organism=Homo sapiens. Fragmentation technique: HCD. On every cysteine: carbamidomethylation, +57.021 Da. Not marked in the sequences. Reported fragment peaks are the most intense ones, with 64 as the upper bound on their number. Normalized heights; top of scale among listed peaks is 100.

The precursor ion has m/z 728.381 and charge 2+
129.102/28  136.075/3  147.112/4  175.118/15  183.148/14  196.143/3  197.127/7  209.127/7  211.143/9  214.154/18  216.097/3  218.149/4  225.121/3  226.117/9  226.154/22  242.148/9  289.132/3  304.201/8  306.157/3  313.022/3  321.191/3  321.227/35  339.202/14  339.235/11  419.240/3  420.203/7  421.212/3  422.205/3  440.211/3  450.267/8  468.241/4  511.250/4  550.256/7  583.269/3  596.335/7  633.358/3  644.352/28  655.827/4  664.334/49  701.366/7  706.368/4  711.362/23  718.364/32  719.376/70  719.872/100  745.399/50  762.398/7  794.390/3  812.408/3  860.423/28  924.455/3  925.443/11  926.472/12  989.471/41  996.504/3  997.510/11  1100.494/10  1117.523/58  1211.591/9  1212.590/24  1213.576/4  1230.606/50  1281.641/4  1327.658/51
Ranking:
1. KPLQEDTPQLMR	firm
Elemental formula: C62H106N18O20S
Protein match: Ras association domain-containing protein 2 (RASSF2, P50749)
Protein's organism: Homo sapiens
Measured neutral mass: 1454.747 Da
Stretches of unproven order: P8-Q9
Annotated peaks:
129.102/28[?]  136.075/3[?]  147.112/4[?]  175.118/15[y1]  183.148/14[internal-PL-CO]  196.143/3[?]  197.127/7[?]  209.127/7[b2-NH3]  211.143/9[internal-PL]  214.154/18[internal-LQ-CO]  216.097/3[?]  218.149/4[?]  225.121/3[?]  226.117/9[internal-PQ]  226.154/22[b2]  242.148/9[internal-LQ]  289.132/3[y2-NH3]  304.201/8[?]  306.157/3[y2]  313.022/3[?]  321.191/3[?]  321.227/35[b3-H2O]  339.202/14[internal-PLQ]  339.235/11[b3]  419.240/3[y3]  420.203/7[?]  421.212/3[?]  422.205/3[y7-NH3 2+]  440.211/3[?]  450.267/8[b4-NH3]  468.241/4[internal-PLQE]  511.250/4[?]  550.256/7[y9-H2O 2+]  583.269/3[internal-PLQED]  596.335/7[b5]  633.358/3[?]  644.352/28[y5]  655.827/4[y11-NH3 2+]  664.334/49[y11 2+]  701.366/7[?]  706.368/4[?]  711.362/23[b6]  718.364/32[?]  719.376/70[prec-H2O 2+]  719.872/100[prec-NH3 2+]  745.399/50[y6]  762.398/7[?]  794.390/3[b7-H2O]  812.408/3[b7]  860.423/28[y7]  924.455/3[?]  925.443/11[?]  926.472/12[?]  989.471/41[y8]  996.504/3[?]  997.510/11[?]  1100.494/10[y9-NH3]  1117.523/58[y9]  1211.591/9[?]  1212.590/24[y10-H2O]  1213.576/4[y10-NH3]  1230.606/50[y10]  1281.641/4[b11]  1327.658/51[y11]